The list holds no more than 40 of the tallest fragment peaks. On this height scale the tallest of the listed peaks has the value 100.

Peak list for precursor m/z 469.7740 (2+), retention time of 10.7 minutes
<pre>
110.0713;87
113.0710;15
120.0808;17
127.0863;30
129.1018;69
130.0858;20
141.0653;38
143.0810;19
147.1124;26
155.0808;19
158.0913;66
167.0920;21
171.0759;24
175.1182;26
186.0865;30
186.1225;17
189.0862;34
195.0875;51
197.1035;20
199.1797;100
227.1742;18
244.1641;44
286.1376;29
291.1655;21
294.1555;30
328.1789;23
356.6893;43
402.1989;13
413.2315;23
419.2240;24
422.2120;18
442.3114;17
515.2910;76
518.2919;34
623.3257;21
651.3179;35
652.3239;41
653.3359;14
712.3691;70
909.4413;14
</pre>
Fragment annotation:
ion	m/z
y1 +K	147.1124
y3 +SG	291.1655
y4 +Q	419.2240
y5 +V	518.2919
y6++ +H	328.1789
y7 +G	712.3691
y7++	356.6893
y8++ +I	413.2315
b2 +LI	227.1742
y1-H2O	129.1018
y1-NH3	130.0858
y2-H2O	186.1225
y4-NH3	402.1989
a2	199.1797
int. GHV	294.1555
int. GHVQ	422.2120
imm H	110.0713
Sequence: LIGHVQSGK
Probability: 99%
Mods: none
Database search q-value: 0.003
Neutral mass: 937.533 Da

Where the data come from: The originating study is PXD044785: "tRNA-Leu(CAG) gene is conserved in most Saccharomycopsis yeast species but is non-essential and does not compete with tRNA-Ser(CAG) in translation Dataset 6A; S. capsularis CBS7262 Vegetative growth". Organism(s): Saccharomycopsis capsularis. Sample details: strain: CBS7262; material: cells; time: vegetative growth, 3 days; medium: YPD agar. Proteolysis: trypsin. Fragmentation: HCD; instrument: Q Exactive.